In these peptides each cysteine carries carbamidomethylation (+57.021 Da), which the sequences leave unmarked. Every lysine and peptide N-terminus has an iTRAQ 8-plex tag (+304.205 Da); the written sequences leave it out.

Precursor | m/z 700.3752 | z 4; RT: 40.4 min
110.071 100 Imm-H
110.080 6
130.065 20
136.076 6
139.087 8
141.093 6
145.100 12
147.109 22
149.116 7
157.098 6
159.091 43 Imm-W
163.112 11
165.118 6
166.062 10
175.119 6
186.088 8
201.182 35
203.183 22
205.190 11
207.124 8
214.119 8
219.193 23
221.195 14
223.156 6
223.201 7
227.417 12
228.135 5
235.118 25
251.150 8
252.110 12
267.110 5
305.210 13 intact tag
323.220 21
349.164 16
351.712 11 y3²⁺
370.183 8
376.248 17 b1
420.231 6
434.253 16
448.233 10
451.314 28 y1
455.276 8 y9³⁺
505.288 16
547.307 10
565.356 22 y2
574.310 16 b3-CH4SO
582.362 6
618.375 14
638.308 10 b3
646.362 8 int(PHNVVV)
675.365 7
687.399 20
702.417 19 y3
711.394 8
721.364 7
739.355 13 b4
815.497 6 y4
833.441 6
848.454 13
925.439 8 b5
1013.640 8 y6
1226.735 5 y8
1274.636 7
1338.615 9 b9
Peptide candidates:
1. AM[+15.9949]DTWLNADPHNVVVLHNK [99%]
PTMs: oxidation on M2
Calculated mass: 2797.4795 Da
Error: -2.8 ppm
Matched intensity: 40%
Protein match: Tensin 1 (TNS1, A0A452EMM8)
Taxon: Capra hircus
Order not fixed by the main ion series: M2-D3, L6-D9, N12-V13

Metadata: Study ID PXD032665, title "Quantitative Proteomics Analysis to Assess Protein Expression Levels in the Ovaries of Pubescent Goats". Organism of origin: Capra hircus. The digest was prepared with trypsin. These spectra were measured on Q Exactive HF.